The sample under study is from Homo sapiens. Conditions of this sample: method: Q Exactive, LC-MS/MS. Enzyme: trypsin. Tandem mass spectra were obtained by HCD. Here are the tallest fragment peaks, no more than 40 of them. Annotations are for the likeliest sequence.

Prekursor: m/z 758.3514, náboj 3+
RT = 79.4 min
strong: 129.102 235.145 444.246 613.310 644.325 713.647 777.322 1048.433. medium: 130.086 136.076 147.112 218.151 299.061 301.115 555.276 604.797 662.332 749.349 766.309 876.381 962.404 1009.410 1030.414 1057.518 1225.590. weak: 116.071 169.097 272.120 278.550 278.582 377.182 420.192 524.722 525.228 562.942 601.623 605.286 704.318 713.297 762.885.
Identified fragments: 147.112 -> y_1+; 218.151 -> y_2+; 444.246 -> y_4+; 644.325 -> y_6+; 1057.518 -> y_10+; 1225.590 -> y_12+; 613.310 -> y_12++; 777.322 -> b_6+; 876.381 -> b_7+; 1048.433 -> b_9+; 524.722 -> b_9++; 129.102 -> y_1-H2O+; 130.086 -> y_1-NH3+; 555.276 -> y_5-H2O+; 604.797 -> y_12-NH3++; 1030.414 -> b_9-H2O+; 169.097 -> internal PA; 301.115 -> internal GNE; 525.228 -> b_9++ iso1
Possible identities:
#1 TC(cam)RETEVGDPAGNELAEPEAK	90%
Monoisotopic mass: 2272.0278 Da
Mass error: +2.0 ppm
Bond coverage: 8 of 20
Protein match: tRNA-dihydrouridine(47) synthase [NAD(P)(+)]-like (DUS3L, Q96G46)
Precursor neutral mass: 2272.032 Da